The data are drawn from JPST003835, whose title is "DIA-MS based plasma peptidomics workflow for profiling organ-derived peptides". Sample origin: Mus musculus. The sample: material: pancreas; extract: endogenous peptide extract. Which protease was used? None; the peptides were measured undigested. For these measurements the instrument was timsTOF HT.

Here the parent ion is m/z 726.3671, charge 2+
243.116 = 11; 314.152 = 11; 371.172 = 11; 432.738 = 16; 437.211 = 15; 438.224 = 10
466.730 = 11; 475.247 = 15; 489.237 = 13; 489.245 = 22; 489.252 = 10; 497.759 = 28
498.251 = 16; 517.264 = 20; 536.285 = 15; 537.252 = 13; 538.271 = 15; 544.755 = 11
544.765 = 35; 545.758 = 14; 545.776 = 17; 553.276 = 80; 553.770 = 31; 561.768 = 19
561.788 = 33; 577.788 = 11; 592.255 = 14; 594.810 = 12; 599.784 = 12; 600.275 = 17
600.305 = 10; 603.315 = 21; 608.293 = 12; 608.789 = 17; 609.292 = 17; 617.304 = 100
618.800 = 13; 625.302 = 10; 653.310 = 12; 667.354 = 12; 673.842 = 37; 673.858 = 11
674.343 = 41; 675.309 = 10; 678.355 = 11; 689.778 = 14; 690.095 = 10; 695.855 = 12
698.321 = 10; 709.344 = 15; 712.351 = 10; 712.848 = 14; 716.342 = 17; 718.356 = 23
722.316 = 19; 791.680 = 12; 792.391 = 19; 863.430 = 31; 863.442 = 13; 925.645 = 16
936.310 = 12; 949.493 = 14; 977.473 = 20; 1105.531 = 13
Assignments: 475.247: y4; 437.211: b4; 536.285: b5; 792.391: b7; 863.442: b8; 977.473: b9; 489.245: b9 2+; 1105.531: b10; 553.276: b10 2+; 617.304: b11 2+; 673.842: b12 2+; 544.755: b10-NH3 2+; 608.293: b11-H2O 2+; 608.789: b11-NH3 2+; 609.292: b11-NH3 2+ iso1; 674.343: b12 2+ iso1
Putative IDs:
1. AEVHVQQANQQLS - 0.99
Mods: none | Formula: C60H98N20O22 | Calculated mass: 1450.7165 Da | Bond coverage: 8 of 12 | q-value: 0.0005 | Source protein: Syntaxin-7 (Stx7, O70439) | Position in protein: 213-225 | Taxon: Mus musculus